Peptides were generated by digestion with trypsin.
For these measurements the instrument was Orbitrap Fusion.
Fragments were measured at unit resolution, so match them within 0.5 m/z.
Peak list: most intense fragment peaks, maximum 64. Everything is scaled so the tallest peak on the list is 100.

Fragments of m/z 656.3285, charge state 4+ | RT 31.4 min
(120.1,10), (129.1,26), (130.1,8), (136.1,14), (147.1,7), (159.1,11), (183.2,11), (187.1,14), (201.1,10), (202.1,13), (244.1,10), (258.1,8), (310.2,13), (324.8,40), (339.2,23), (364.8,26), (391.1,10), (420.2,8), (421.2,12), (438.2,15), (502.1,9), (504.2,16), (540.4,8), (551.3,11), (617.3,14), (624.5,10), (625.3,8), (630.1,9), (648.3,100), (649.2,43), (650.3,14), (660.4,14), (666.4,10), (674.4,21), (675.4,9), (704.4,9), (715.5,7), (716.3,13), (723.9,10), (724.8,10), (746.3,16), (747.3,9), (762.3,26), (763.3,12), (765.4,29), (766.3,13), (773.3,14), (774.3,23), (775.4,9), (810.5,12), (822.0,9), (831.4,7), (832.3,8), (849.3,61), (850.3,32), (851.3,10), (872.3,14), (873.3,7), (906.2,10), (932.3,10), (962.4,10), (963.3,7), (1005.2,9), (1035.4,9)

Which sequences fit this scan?
#1 AGEC(+57.02)TEEEVDKVVTIISNPLQYK	99%

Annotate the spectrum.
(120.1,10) n/a, (129.1,26) b2 or y1-18, (130.1,8) n/a, (136.1,14) Imm-Y, (147.1,7) y1, (159.1,11) n/a, (183.2,11) n/a, (187.1,14) n/a, (201.1,10) n/a, (202.1,13) n/a, (244.1,10) n/a, (258.1,8) b3, (310.2,13) y2, (324.8,40) y5^2+ or b6^2+, (339.2,23) n/a, (364.8,26) n/a, (391.1,10) n/a, (420.2,8) y3-18, (421.2,12) y3-17, (438.2,15) y3, (502.1,9) n/a, (504.2,16) n/a, (540.4,8) n/a, (551.3,11) y4, (617.3,14) n/a, (624.5,10) n/a, (625.3,8) n/a, (630.1,9) n/a, (648.3,100) y5 or b6, (649.2,43) n/a, (650.3,14) n/a, (660.4,14) n/a, (666.4,10) n/a, (674.4,21) b12^2+, (675.4,9) n/a, (704.4,9) n/a, (715.5,7) n/a, (716.3,13) n/a, (723.9,10) b13^2+, (724.8,10) n/a, (746.3,16) n/a, (747.3,9) n/a, (762.3,26) y6, (763.3,12) y6 iso1, (765.4,29) n/a, (766.3,13) n/a, (773.3,14) n/a, (774.3,23) b14^2+, (775.4,9) n/a, (810.5,12) n/a, (822.0,9) b15-18^2+, (831.4,7) n/a, (832.3,8) y21^3+ or y7-17, (849.3,61) y7, (850.3,32) y7 iso1, (851.3,10) n/a, (872.3,14) n/a, (873.3,7) n/a, (906.2,10) b8, (932.3,10) n/a, (962.4,10) y8, (963.3,7) y8 iso1, (1005.2,9) b9, (1035.4,9) n/a